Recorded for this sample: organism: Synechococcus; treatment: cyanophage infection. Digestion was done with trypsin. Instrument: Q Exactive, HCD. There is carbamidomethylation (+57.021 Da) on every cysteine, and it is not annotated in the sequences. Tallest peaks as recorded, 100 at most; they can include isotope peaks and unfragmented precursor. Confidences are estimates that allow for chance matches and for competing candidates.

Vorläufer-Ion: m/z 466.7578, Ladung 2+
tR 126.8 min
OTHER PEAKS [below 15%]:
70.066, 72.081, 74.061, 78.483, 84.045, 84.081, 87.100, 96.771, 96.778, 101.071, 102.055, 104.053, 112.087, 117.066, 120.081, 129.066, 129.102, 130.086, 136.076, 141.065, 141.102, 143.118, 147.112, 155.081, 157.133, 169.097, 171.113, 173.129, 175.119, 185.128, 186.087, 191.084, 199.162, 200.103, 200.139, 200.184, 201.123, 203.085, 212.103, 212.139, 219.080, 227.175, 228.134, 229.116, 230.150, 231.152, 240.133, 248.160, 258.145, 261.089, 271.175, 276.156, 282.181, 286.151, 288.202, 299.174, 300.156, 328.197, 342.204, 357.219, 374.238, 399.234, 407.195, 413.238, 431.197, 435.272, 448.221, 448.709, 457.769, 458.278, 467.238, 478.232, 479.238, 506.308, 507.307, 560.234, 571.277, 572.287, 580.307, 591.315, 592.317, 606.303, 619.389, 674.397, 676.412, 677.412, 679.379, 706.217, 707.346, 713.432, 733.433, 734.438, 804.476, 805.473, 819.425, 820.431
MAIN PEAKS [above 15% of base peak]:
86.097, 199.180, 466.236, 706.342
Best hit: LLDLAMEK
Confidence in the match: very high
Not ruled out: n/a
Mods: none | Monoisotopic mass: 931.5049 Da | Precursor error: -4.1 ppm | Intensity explained: 60% | Bond coverage: 7 of 7 | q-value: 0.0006 | Precursor neutral mass: 931.501 Da | Residues the ladder does not order: none
Peaks accounted for: 84.045 imm E-18 | 84.081 imm K-17 | 86.097 imm L/I | 87.100 imm L/I 13C | 102.055 imm E | 104.053 imm M | 129.102 y1-18 | 130.086 y1-17 | 147.112 y1 | 157.133 LA-28 internal | 185.128 LA internal | 199.180 a2 | 200.184 a2 13C | 201.123 LD-28 internal | 203.085 AM internal | 227.175 b2 | 229.116 LD internal | 258.145 y2-18 | 261.089 ME internal | 276.156 y2 | 300.156 DLA internal | 342.204 b3 | 407.195 y3 | 413.238 LDLA internal | 431.197 DLAM internal | 478.232 y4 | 479.238 y4 13C | 591.315 y5 | 592.317 y5 13C | 706.342 y6 | 707.346 y6 13C | 819.425 y7 | 820.431 y7 13C
Likely interfering peptide: AGAGGLAFIR, 2+, precursor 466.77. Ions: 129.066 b2 | 175.119 y1 | 200.103 b3 | 288.202 y2 | 435.272 y3 | 506.308 y4 | 619.389 y5 | 676.412 y6 | 733.433 y7 | 804.476 y8